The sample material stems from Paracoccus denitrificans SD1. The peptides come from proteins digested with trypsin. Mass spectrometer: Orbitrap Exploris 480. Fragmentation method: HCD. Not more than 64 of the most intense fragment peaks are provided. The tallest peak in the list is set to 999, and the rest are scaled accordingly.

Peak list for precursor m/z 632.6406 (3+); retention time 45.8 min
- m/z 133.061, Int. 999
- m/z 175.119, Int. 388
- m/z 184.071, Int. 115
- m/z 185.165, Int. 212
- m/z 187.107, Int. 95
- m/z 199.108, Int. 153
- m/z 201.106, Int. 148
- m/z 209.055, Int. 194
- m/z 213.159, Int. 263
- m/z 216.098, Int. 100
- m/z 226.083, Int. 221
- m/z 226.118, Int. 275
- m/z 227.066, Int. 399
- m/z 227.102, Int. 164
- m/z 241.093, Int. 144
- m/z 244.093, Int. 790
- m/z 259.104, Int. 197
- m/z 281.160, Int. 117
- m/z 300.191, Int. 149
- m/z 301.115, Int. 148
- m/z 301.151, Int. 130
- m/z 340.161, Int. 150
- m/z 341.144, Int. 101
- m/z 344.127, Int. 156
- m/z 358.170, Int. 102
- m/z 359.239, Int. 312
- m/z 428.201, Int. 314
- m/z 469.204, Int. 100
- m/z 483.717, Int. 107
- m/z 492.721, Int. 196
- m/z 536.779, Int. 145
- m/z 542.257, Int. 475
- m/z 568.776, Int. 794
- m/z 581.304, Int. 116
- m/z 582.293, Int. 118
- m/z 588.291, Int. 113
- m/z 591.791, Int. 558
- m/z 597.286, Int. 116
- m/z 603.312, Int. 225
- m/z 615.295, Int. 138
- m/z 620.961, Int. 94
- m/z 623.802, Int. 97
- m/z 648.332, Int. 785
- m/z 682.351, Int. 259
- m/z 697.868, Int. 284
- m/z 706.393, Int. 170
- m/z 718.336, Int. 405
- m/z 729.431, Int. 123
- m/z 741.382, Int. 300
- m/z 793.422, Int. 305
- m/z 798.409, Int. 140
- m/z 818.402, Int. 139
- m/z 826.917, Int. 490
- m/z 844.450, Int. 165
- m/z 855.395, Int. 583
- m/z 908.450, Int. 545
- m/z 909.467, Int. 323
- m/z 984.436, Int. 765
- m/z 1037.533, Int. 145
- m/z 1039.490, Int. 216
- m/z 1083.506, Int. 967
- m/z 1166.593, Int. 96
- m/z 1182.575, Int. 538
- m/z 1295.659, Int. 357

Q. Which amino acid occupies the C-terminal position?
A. Arginine (R)

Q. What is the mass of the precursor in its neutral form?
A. With 1.00728 as the proton mass, (m/z − 1.00728) × 3 = 1894.900 Da.

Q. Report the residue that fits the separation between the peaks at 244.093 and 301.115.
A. Subtraction gives 57.022, which matches the residue mass of glycine (G) (57.021).

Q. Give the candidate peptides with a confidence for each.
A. DQGNSVLVVEHDEDAIR
ID confidence: 0.99

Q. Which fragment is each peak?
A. y1 at 175.119, internal-VL-CO at 185.165, internal-SV at 187.107, internal-VL at 213.159, a2 at 216.098, b2-H2O at 226.083, b2-NH3 at 227.066, internal-GNS-H2O at 241.093, b2 at 244.093, internal-GNS at 259.104, internal-SVL at 300.191, b3 at 301.115, internal-NSV at 301.151, internal-GNSV at 358.170, y3 at 359.239, y7++ at 428.201, y8-H2O++ at 483.717, y8++ at 492.721, y9++ at 542.257, y10++ at 591.791, y5 at 603.312, y11++ at 648.332, y12++ at 697.868, y6 at 718.336, y13++ at 741.382, y14++ at 798.409, y15-NH3++ at 818.402, y15++ at 826.917, y7 at 855.395, y8 at 984.436, y9 at 1083.506, y10 at 1182.575, y11 at 1295.659

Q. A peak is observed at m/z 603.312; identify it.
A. The identity of the m/z 603.312 peak is y5: the last 5 residues (EDAIR), charge 1+.

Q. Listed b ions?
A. b2 and b3.

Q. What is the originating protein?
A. UvrABC system protein A (uvrA, A1B4A0), residues 548 to 564.